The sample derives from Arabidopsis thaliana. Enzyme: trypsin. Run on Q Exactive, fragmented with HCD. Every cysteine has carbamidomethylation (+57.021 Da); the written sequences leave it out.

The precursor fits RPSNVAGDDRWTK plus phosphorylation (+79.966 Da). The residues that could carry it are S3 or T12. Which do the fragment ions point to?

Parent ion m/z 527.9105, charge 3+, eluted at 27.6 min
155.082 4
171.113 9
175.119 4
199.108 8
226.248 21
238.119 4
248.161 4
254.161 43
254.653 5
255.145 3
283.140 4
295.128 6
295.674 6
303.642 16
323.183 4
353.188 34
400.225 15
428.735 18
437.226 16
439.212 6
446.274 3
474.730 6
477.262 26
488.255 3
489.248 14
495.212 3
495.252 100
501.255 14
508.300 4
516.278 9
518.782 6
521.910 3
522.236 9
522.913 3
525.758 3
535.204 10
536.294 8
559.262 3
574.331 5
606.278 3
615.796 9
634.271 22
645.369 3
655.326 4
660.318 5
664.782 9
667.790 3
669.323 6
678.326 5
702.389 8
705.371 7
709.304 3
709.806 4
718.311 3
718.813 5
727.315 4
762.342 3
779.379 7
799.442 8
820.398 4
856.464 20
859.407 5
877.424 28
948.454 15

A modification at S3 accounts for y5²⁺ at 353.188, b5 at 634.271 and y7 at 877.424, whereas one at T12 does not. Answer: S3 (RPS[Phospho]NVAGDDRWTK).

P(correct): 0.99
Labelled peaks: 248.161 [y2] | 295.674 [y4²⁺] | 705.371 [y5] | 353.188 [y5²⁺] | 820.398 [y6] | 877.424 [y7] | 439.212 [y7²⁺] | 948.454 [y8] | 474.730 [y8²⁺] | 664.782 [y11²⁺] | 254.161 [b2] | 535.204 [b4] | 634.271 [b5] | 667.790 [b11²⁺] | 718.311 [b12²⁺] | 859.407 [y7-H2O] | 615.796 [y11-H3PO4²⁺] | 323.183 [b3-H3PO4] | 437.226 [b4-H3PO4] | 536.294 [b5-H3PO4] | 779.379 [b8-H3PO4] | 525.758 [b10-H3PO4²⁺] | 669.323 [b12-H3PO4²⁺] | 709.304 [b12-H2O²⁺] | 606.278 [a5] | 495.252 [p-H3PO4³⁺] | 521.910 [p-H2O³⁺] | 522.236 [p-NH3³⁺] | 171.113 [int(VA)] | 559.262 [int(DRWT)] | 709.806 [b12-H2O²⁺+i] | 718.813 [b12²⁺+i]
Another precursor seems to contribute: TPGPGAQSALR, 2+, precursor 527.79. Ions: 175.119 [y1] | 199.108 [b2] | 446.274 [y4] | 574.331 [y5] | 645.369 [y6] | 702.389 [y7] | 799.442 [y8] | 856.464 [y9]